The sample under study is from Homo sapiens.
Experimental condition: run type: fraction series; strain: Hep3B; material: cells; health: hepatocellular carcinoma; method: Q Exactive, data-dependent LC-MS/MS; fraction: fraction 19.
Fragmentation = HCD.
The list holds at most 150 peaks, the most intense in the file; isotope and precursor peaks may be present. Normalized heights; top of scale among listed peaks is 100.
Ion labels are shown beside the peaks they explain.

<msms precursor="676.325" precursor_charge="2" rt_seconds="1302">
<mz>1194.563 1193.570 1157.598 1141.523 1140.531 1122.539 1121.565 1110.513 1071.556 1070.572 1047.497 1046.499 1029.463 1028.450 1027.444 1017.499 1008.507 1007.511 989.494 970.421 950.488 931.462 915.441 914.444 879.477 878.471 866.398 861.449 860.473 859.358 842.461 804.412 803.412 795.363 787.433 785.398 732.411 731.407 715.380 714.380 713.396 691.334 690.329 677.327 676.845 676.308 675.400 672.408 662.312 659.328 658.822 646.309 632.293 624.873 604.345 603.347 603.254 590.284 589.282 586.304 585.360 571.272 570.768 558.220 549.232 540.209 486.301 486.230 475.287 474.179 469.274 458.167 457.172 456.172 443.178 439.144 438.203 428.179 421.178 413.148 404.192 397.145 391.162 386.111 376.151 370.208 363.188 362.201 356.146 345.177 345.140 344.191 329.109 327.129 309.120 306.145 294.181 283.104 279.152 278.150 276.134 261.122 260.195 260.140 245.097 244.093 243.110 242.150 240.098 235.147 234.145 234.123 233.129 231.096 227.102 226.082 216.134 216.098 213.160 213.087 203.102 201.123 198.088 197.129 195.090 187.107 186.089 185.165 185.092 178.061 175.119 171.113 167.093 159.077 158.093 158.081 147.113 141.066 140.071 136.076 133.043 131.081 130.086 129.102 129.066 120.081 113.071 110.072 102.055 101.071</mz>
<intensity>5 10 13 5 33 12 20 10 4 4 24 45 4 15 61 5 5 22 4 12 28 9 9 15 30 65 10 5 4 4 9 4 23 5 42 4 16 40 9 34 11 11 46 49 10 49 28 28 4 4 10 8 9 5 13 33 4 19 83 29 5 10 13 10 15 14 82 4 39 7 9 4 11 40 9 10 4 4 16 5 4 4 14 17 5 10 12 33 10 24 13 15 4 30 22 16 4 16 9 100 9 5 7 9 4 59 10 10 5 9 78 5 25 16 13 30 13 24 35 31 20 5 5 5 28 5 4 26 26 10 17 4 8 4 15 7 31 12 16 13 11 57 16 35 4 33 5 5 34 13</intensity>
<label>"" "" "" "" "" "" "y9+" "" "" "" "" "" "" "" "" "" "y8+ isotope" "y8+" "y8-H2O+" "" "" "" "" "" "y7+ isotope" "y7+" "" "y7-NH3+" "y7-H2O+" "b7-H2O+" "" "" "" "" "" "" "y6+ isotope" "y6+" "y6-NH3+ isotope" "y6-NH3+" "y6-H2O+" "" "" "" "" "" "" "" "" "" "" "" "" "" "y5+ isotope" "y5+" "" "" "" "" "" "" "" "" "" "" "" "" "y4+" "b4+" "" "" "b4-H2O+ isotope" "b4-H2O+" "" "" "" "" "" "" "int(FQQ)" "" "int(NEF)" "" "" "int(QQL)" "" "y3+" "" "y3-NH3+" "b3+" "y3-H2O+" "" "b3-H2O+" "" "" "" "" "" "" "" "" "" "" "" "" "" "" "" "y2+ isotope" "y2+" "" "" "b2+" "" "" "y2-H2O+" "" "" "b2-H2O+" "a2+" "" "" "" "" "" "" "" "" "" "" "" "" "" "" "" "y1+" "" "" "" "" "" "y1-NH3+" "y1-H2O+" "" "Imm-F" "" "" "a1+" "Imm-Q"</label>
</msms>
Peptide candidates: {"ETNEFQQLQSK": "confident"}
Modifications: none
Monoisotopic mass: 1350.6416 Da
Share of listed intensity explained: 33%
Measured neutral mass: 1350.635 Da
Order not shown by the fragments: E1-T2